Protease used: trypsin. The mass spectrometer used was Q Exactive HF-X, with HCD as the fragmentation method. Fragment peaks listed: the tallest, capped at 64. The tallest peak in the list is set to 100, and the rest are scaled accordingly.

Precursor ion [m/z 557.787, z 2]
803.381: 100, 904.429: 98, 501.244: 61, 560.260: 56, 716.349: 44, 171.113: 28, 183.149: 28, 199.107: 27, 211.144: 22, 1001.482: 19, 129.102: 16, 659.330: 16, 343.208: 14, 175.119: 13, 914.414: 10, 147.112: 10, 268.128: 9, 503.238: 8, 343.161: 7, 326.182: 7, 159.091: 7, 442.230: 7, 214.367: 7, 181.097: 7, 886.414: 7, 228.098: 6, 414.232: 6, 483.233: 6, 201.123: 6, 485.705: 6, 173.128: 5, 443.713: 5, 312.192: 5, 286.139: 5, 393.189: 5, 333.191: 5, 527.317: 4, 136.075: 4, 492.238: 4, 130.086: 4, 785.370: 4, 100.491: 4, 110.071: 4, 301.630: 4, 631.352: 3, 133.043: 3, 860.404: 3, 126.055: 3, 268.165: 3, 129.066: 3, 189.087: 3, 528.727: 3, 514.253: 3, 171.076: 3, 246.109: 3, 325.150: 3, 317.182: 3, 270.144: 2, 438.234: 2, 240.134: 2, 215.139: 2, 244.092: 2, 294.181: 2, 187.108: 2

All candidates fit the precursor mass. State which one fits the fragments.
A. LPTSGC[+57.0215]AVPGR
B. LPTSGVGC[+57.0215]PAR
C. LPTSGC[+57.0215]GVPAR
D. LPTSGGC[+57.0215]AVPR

(B)
Per candidate, the matched b and y ions number 9 for A, 12 for B, 10 for C and 9 for D.

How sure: secure, 99%
Peak assignments: 133.043 [immonium C(cam)]; 171.076 [internal TS-H2O]; 171.113 [internal PT-CO]; 175.119 [y1]; 181.097 [internal PT-H2O]; 183.149 [a2]; 189.087 [internal TS]; 199.107 [internal PT]; 211.144 [b2]; 228.098 [internal TSG-H2O]; 246.109 [internal TSG]; 268.128 [internal PTS-H2O]; 286.139 [internal PTS]; 294.181 [b3-H2O]; 312.192 [b3]; 326.182 [y3-NH3]; 343.161 [internal PTSG]; 343.208 [y3]; 393.189 [y8-H2O^2]; 438.234 [b5-H2O]; 442.230 [internal PTSGV]; 443.713 [y9-H2O^2]; 492.238 [y10-H2O^2]; 501.244 [y10^2]; 503.238 [y4]; 560.260 [y5]; 659.330 [y6]; 716.349 [y7]; 785.370 [y8-H2O]; 803.381 [y8]; 886.414 [y9-H2O]; 904.429 [y9]; 1001.482 [y10]